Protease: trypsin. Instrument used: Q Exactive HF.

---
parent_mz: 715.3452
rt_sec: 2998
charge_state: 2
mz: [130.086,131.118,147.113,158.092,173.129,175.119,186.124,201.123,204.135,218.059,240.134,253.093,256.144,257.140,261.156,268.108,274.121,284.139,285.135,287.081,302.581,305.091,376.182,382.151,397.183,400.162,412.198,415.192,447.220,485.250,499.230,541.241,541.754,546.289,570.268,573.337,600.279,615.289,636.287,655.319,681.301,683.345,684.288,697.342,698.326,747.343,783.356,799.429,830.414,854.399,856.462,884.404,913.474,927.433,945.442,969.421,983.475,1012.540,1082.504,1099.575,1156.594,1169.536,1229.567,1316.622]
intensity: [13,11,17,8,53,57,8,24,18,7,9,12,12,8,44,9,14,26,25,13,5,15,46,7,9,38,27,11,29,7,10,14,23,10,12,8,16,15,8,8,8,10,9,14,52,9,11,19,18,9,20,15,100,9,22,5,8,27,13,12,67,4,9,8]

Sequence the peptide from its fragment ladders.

Precursor m/z 715.3452 at 2+ works out to 1428.676 Da neutral mass.

y series | from C-terminus | start H2O + H+ (19.018):
y1 147.113: +128.095 = K
y2 204.135: +57.022 = G
y3 261.156: +57.021 = G
y4 376.182: +115.026 = possibly D
y5 447.220: +71.038 = A
y6 546.289: +99.069 = V
y7 683.345: +137.056 = H
y8 830.414: +147.069 = F
y9 945.442: +115.028 = D
y10 1082.504: +137.062 = H
y11 1229.567: +147.063 = F
The whole peptide (MH+) lies 200.12 above the last y ion, matching a gap (could be L/I + S, or T + V, in either order)

Start at 1.007 (a proton) and follow the b series from the N-terminus:
b2 201.123: +200.116 = a gap (could be L/I + S, or T + V, in either order)
b4 485.250: +284.127 = a gap (could be F + H, in either order)
b5 600.279: +115.029 = D
b6 747.343: +147.064 = F
b7 884.404: +137.061 = H
b8 983.475: +99.071 = V
b? 1169.536: +186.061 = a gap (could be W, or A + D, or E + G, in either order)
From the last b ion up to MH+ less water: 242.14 = a gap (could be E + L/I, or K + N, in either order)

Result: (200.116 Da)FHDFHVA(115.026 Da)GGK, incomplete where a mass is shown.

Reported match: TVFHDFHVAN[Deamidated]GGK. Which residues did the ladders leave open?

- TV: calculated 200.116, observed 200.116
- N[Deamidated]: calculated 115.027, observed 115.026
Peptide mass: 1428.679 Da (calculated).

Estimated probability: 99%
Assigned peaks: 147.11 y1, 204.14 y2, 261.16 y3, 376.18 y4, 447.22 y5, 546.29 y6, 683.35 y7, 830.41 y8, 945.44 y9, 1082.50 y10, 541.75 y10++, 1229.57 y11, 615.29 y11++, 201.12 b2, 485.25 b4, 600.28 b5, 747.34 b6, 884.40 b7, 983.48 b8, 1169.54 b10, 130.09 y1-NH3, 186.12 y2-H2O, 927.43 y9-H2O, 173.13 a2, 400.16 internal-FHD, 499.23 internal-VFHD